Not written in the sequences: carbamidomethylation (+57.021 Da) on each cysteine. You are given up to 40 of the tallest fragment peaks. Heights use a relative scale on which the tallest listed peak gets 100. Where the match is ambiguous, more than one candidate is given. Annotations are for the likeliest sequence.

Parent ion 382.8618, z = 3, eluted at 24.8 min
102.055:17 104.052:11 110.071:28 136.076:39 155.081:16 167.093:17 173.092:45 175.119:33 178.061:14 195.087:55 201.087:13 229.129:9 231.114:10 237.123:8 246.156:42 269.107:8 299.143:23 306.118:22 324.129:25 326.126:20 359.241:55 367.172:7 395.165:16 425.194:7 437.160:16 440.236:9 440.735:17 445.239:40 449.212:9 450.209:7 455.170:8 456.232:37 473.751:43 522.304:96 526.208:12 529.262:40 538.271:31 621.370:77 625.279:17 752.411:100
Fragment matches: {"175.12": "y1 +R", "246.16": "y2 +A", "359.24": "y3 +L", "522.30": "y4 +Y", "621.37": "y5 +V", "752.41": "y6 +M", "445.24": "y7++ +H", "473.75": "y8++ +G", "538.27": "y9++ +E", "201.09": "b2 +AE", "395.17": "b4 +GH", "526.21": "b5 +M", "625.28": "b6 +V", "229.13": "y2-NH3", "529.26": "y9-H2O++", "173.09": "a2", "367.17": "a4", "167.09": "internal GH-CO", "195.09": "internal GH", "269.11": "internal HM", "306.12": "internal EGH-H2O", "324.13": "internal EGH", "326.13": "internal GHM", "425.19": "internal GHMV", "455.17": "internal EGHM", "102.06": "imm E", "104.05": "imm M", "110.07": "imm H", "136.08": "imm Y"}
Matches:
* AEGHMVYLAR [0.99]
Modified residues: none | Elemental formula: C50H79N15O14S | Calculated monoisotopic mass: 1145.5652 Da | Mass error: -1.4 ppm | Intensity explained: 85% | Cleavages seen: 9 of 9 | Neutral mass: 1145.564 Da

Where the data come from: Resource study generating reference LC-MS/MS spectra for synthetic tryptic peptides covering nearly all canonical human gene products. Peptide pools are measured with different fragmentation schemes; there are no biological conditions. Conditions of this sample: run type: standard. Spectra were acquired by HCD fragmentation. Origin: chemical peptide synthesis.